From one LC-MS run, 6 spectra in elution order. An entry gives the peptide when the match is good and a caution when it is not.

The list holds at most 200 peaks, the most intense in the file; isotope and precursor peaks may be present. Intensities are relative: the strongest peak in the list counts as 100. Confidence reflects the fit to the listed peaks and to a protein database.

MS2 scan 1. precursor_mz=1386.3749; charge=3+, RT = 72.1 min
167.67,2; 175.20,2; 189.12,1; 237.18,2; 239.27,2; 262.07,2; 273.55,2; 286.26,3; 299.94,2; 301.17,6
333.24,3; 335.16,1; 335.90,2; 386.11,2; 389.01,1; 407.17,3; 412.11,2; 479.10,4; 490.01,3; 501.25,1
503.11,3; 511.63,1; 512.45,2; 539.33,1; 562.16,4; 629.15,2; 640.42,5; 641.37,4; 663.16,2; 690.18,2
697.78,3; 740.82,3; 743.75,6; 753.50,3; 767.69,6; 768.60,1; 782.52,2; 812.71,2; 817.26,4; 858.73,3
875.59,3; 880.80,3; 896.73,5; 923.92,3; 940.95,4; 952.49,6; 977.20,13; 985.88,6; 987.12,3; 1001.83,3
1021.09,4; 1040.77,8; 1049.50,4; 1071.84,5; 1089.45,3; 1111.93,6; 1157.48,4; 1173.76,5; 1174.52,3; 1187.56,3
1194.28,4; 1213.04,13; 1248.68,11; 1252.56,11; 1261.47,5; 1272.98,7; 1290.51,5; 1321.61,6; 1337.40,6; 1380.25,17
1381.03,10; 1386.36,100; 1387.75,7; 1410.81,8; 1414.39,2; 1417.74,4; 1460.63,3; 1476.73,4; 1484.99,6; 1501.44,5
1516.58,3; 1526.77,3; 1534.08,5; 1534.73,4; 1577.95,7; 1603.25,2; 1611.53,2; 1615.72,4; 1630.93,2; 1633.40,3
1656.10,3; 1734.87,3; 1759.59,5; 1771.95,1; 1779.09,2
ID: HYFIEVNSRLQVEHTVTEEITDVDLVHAQIHVAEGK as its M+1 isotope 90%
Formula: C184H287N51O59
Order taken from the database: H1-Y2, F3-E5, V6-Q11, H14-V16, T17-I20, V23-L25, A28-Q29, V32-A33, E34-G35
What each peak is: b2 301.17, y3 333.24, y5 503.11, y6 640.42, b5 690.18, b12^2+ 743.75, y7 753.50, y25^3+ 923.92, y9 952.49, b16^2+ 977.20, y10 1089.45, b20^2+ 1213.04, b22^2+ 1321.61, b35^3+ 1337.40, p-18^3+ 1380.25, b25^2+ 1484.99, b26^2+ 1534.08, b27^2+ 1603.25, b13 1615.72, y15 1630.93, b14-18 1734.87

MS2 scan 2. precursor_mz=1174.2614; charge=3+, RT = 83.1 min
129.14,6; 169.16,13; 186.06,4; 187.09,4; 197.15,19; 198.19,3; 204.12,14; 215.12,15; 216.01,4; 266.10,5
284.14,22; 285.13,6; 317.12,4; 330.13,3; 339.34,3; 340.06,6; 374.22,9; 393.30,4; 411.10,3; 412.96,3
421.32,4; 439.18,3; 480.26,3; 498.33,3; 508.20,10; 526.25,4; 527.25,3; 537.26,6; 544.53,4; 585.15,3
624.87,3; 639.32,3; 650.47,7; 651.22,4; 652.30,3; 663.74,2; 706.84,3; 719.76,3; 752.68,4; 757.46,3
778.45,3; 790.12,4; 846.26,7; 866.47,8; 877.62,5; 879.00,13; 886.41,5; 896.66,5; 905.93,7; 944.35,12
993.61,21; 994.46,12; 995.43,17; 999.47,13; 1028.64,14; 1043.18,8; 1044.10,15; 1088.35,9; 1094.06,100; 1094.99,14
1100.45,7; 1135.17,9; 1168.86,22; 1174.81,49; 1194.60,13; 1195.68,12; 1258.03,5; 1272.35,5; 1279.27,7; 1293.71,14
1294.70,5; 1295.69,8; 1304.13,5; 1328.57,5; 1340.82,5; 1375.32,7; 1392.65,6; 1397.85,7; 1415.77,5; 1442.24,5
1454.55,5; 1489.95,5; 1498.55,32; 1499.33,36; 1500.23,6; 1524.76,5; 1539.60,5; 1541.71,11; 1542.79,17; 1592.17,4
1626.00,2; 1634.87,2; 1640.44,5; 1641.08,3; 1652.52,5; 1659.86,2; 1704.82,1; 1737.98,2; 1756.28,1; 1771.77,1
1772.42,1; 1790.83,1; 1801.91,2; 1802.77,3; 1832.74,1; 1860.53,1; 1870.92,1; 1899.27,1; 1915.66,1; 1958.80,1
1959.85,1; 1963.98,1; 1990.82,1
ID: Q(deam)LPVSPQNTVSVRCDEDKMVVTVQTDLYGIGK 95%
Formula: C151H250N40O52S2
Order taken from the database: Q1-P3, P6-M19, T22-V23, T25-D26, G31-K32
What each peak is: y1-18 129.14, y2-18 186.06, y2 204.12, a2 215.12, y3 317.12, b3 340.06, y4 374.22, b4-18 421.32, b4 439.18, b5-18 508.20, b5 526.25, y5 537.26, y6 650.47, y8 866.47, y9 994.46, b27^3+ 995.43, b18^2+ or y27^3+ 999.47, y11 1194.60, y11 iso1 1195.68, y12 1293.71, y12 iso1 1294.70, y13 1392.65, y27^2+ 1498.55, y28^2+ 1541.71, y15-17 1634.87

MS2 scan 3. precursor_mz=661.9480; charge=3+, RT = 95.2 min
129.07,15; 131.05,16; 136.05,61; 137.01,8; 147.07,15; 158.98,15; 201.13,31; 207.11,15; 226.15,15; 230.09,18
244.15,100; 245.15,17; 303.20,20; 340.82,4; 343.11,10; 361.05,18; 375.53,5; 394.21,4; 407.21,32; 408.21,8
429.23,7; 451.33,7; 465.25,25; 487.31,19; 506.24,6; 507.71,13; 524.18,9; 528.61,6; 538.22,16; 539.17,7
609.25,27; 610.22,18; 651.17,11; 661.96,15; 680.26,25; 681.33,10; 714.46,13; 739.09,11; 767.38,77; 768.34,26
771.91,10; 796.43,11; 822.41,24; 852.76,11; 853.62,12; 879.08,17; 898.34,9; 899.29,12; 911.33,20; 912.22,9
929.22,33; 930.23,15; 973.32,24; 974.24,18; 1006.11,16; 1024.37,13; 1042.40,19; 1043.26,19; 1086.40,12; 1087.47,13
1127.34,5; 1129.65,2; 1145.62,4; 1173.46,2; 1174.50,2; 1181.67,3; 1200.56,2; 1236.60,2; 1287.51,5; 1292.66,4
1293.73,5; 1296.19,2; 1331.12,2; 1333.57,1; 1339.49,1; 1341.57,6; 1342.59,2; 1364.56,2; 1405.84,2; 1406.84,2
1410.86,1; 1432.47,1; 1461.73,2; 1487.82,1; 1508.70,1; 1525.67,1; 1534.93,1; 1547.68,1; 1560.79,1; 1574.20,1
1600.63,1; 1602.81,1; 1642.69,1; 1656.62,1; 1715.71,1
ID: YDDITPEDIMSAAMYPK plus an aluminium ion in place of three protons (+23.958 Da), site not determined 90%
What each peak is: y1-18 129.07, immonium Y 136.05, y1 147.07, y2-18 226.15, y2 244.15, y6^2+ 340.82, b3 394.21, y3 407.21, y3 iso1 408.21, b8^2+ 487.31, y9^2+ 506.24, y4 538.22, y4 iso1 539.17, y5 609.25, y6 680.26, y6 iso1 681.33, y7 767.38, y7 iso1 768.34, y15^2+ 853.62, y8 898.34, y16^2+ 911.33, b8 973.32, b8 iso1 974.24, b9 1086.40

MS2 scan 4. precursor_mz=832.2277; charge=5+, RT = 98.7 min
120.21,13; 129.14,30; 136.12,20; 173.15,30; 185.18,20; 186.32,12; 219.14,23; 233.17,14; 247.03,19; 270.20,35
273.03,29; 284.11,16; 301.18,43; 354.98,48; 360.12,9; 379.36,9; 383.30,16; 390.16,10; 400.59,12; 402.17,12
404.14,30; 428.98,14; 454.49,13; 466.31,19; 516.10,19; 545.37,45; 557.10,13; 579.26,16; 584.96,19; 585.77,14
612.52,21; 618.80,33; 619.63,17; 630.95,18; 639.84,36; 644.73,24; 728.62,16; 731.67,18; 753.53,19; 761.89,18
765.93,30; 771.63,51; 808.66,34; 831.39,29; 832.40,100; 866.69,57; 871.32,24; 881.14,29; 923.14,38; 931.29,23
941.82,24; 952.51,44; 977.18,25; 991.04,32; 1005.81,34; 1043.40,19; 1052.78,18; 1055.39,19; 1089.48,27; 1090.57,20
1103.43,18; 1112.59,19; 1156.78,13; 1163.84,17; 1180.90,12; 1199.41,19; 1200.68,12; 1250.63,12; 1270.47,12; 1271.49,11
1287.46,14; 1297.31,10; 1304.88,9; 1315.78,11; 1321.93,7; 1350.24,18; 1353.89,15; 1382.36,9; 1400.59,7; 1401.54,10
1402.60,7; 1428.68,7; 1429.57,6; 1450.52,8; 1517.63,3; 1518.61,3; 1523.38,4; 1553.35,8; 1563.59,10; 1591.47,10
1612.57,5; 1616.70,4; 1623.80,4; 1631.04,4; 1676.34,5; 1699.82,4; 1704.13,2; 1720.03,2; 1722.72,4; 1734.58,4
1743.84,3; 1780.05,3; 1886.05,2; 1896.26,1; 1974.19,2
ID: HYFIEVNSRLQVEHTVTEEITDVDLVHAQIHVAEGK as its M+1 isotope 40%; or HYFIEVN(deam)SRLQVEHTVTEEITDVDLVHAQIHVAEGK 30%; or HYFIEVNSRLQ(deam)VEHTVTEEITDVDLVHAQIHVAEGK 10%
What each peak is under the best match: immonium F 120.21, immonium Y 136.12, a2 273.03, b2 301.18, y4 404.14, y10^2+ 545.37, b18^3+ 728.62, y7 753.53, b19^3+ 771.63, b13^2+ 808.66, y16^2+ 866.69, b22^3+ or y8 881.14, y17^2+ 923.14, y9 952.51, b16^2+ 977.18, y10 1089.48, y10 iso1 1090.57, b19^2+ 1156.78, y32^3+ 1199.41, b24^2+ 1428.68, y15 1631.04, y18 1974.19

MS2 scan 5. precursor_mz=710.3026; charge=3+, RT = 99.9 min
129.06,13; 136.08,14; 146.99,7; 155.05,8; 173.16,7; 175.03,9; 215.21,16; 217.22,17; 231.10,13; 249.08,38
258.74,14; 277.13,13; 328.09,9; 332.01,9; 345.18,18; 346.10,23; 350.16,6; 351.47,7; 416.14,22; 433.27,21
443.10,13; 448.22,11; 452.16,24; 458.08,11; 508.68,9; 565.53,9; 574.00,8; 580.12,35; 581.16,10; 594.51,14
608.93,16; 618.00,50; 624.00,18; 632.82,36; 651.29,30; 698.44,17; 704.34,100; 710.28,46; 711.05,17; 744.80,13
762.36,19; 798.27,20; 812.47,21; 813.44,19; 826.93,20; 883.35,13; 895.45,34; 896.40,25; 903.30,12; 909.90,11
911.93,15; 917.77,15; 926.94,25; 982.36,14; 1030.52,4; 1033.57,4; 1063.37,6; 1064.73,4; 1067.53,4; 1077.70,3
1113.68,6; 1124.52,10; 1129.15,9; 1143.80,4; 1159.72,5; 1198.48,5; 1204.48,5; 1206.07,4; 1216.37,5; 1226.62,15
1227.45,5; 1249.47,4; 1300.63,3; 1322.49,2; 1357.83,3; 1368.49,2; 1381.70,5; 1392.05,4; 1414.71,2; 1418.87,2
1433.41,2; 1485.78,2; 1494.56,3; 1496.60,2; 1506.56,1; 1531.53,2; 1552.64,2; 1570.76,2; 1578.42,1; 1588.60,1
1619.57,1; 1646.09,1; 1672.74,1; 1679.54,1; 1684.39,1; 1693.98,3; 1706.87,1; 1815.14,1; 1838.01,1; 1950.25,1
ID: EFSIESGDPFSPFAFSNGR + a calcium ion in place of two protons (+37.947 Da) (site open) 90%
Protein match: Methylcrotonoyl-CoA carboxylase subunit alpha, mitochondrial (mccc1.S, Q6GMB7)
What each peak is: y1 175.03, y2-17 215.21, y4^2+ 217.22, a2 249.08, b2 277.13, y3-18 328.09, y3 346.10, y4-17 416.14, y4 433.27, y8^2+ 448.22, b8^2+ 452.16, y10^2+ or b10-18^2+ 565.53, b10^2+ 574.00, y5 580.12, y5 iso1 581.16, b11-18^2+ 608.93, b11^2+ 618.00, y6 651.29, p-18^3+ 704.34, y14^2+ 762.36, y7 798.27, y15^2+ 826.93, y16^2+ or b16-18^2+ 883.35, y8 895.45, b8 903.30, y17^2+ 926.94, y9 982.36, b11-18 1216.37, y11 1226.62, y11 iso1 1227.45, b14-18 1531.53

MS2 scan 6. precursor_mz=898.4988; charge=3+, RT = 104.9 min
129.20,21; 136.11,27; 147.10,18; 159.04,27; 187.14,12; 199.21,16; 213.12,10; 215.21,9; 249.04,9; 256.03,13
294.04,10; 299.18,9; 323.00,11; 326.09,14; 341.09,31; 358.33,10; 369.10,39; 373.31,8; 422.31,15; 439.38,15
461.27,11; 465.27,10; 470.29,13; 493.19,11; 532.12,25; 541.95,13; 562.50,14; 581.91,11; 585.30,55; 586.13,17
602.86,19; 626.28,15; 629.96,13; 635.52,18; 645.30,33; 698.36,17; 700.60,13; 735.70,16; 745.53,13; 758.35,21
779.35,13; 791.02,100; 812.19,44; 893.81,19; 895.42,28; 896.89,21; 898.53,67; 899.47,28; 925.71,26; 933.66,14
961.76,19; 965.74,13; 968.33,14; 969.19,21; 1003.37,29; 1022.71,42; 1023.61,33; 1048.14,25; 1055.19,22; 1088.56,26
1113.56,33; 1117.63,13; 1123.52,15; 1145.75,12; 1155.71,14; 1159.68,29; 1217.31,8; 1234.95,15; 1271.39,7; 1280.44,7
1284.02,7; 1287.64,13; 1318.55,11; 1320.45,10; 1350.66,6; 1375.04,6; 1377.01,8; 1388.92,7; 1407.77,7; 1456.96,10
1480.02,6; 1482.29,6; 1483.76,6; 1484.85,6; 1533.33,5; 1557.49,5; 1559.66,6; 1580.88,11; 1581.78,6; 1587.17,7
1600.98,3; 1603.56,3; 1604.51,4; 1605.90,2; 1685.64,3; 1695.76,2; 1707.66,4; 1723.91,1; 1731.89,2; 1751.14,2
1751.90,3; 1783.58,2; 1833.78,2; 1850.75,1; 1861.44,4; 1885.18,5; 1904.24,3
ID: ADE(-h2o)AYLIGKGLPPVQAYLNIPDIIK 65%; or AD(-h2o)EAYLIGKGLPPVQAYLNIPDIIK 25%
The doubt is over which residue is modified.
Protein match: Pyruvate carboxylase (LOC108715122, A0A1L8GCZ4)
What each peak is under the best match: immonium Y 136.11, y1 147.10, a2 159.04, y3^2+ or b2 187.14, a4 341.09, b4 369.10, y3 373.31, y4-18 470.29, b5 532.12, y5 585.30, y5 iso1 586.13, b6 645.30, y6 698.36, b7 758.35, y14^2+ 791.02, y18^2+ 968.33, b20^2+ 1055.19, y9 1088.56, b11 1113.56, y10 1159.68, y11 1287.64, y13 1483.76, y13 iso1 1484.85, y14 1580.88, y14 iso1 1581.78, b16 1605.90, y16 1751.14, b17-17 1751.90

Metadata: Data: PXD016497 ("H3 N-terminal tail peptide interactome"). The sample was obtained from Xenopus laevis. Digestion was done with trypsin. Mass spectrometer: Orbitrap Fusion. Fragmentation method: HCD. Low-resolution MS/MS; allow 0.5 m/z on fragment masses.